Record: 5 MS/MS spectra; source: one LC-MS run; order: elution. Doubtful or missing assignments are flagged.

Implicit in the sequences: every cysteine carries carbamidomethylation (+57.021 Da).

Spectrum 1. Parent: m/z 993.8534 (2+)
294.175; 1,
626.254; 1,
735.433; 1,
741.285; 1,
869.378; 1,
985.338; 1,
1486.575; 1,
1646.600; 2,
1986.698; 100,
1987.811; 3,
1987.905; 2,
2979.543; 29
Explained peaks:
626.254: y5
741.285: y6 +D
869.378: y7 +K
1486.575: y13
1646.600: y14 +C
985.338: p-NH3++
1986.698: p
Sequence: [Gln->pyro-Glu]-QNDCGDNSDEKDCGDFK
Match confidence: 90%
Chemical formula: C76H111N23O36S2 | Calculated monoisotopic mass: 1985.7003 Da | Explained intensity: 75%

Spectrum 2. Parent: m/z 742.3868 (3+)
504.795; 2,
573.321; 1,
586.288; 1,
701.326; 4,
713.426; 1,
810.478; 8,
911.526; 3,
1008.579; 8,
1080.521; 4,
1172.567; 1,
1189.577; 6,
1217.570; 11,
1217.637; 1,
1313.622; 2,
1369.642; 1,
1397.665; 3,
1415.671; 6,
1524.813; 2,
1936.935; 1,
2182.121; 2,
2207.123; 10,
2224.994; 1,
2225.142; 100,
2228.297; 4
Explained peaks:
713.426: y7
810.478: y8 +P
911.526: y9 +T
1008.579: y10 +P
504.795: y10++
573.321: y11++ +H
1524.813: y16
701.326: b7
1080.521: b12
1217.570: b13 +H
1415.671: b15 +PT
1397.665: b15-H2O
1189.577: a13
2225.142: p
Sequence: RTTGGNNPPGGAHPTPAASPVLR
Match confidence: 90%
Chemical formula: C94H153N33O30 | Calculated monoisotopic mass: 2224.1461 Da | Explained intensity: 86%

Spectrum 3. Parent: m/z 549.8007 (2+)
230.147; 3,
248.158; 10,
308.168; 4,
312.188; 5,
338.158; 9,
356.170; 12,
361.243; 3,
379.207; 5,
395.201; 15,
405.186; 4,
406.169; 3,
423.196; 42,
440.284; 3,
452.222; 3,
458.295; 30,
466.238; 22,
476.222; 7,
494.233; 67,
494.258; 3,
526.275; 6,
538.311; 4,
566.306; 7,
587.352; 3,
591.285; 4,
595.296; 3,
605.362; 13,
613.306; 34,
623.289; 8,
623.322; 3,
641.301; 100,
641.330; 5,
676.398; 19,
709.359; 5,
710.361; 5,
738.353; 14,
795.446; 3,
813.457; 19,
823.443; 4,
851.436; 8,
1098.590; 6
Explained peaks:
248.158: y2 +TK
361.243: y3 +I
458.295: y4 +P
605.362: y5 +F
676.398: y6 +A
813.457: y7 +H
423.196: b4
494.233: b5 +A
641.301: b6 +F
738.353: b7 +P
851.436: b8 +I
230.147: y2-H2O
440.284: y4-H2O
587.352: y5-H2O
795.446: y7-H2O
405.186: b4-H2O
476.222: b5-H2O
623.289: b6-H2O
395.201: a4
466.238: a5
613.306: a6
710.361: a7
823.443: a8
1098.590: p
308.168: int(GLH)
312.188: int(PIT)
356.170: int(HAF)
379.207: int(GLHA)
Sequence: DGLHAFPITK
Match confidence: 99%
Chemical formula: C51H79N13O14 | Calculated monoisotopic mass: 1097.5869 Da | Explained intensity: 89%

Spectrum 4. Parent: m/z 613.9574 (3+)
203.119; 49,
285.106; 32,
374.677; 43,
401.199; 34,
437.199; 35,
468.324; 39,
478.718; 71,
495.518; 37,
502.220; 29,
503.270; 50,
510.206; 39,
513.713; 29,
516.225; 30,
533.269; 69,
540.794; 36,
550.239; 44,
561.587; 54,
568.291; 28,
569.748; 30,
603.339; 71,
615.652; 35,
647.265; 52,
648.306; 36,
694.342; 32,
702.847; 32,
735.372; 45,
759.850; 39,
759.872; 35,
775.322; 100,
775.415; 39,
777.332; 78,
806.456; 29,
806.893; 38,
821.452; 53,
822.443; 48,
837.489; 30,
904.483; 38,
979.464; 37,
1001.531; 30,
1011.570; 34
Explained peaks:
603.339: y5
821.452: y7 +FA
533.269: y9++ +PM[Oxidation]
510.206: b4
647.265: b5 +H
775.322: b7 +GA
904.483: y8-CH4SO
1001.531: y9-CH4SO
401.199: int(ADLT)
Sequence: DWAHHGAPM[Oxidation]FADLTVR
Match confidence: 90%
Chemical formula: C82H118N24O23S | Calculated monoisotopic mass: 1838.8522 Da | Explained intensity: 28%

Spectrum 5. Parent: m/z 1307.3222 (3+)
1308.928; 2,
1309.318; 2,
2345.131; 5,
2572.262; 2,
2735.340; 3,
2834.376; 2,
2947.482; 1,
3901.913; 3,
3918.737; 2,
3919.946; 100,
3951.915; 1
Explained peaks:
2345.131: y22
2572.262: y24 +NI
2735.340: y25 +Y
2834.376: y26 +V
2947.482: y27 +L
3919.946: p
Sequence: GTACAAIQISLVYNIPTPADVTTLSVEVKPEADCTSK
Match confidence: 60%

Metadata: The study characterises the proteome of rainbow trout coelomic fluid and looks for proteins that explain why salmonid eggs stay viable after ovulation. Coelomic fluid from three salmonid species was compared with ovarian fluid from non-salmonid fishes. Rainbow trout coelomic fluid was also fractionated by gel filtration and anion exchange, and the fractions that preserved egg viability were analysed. The protease here was trypsin. MS/MS acquired on timsTOF Pro.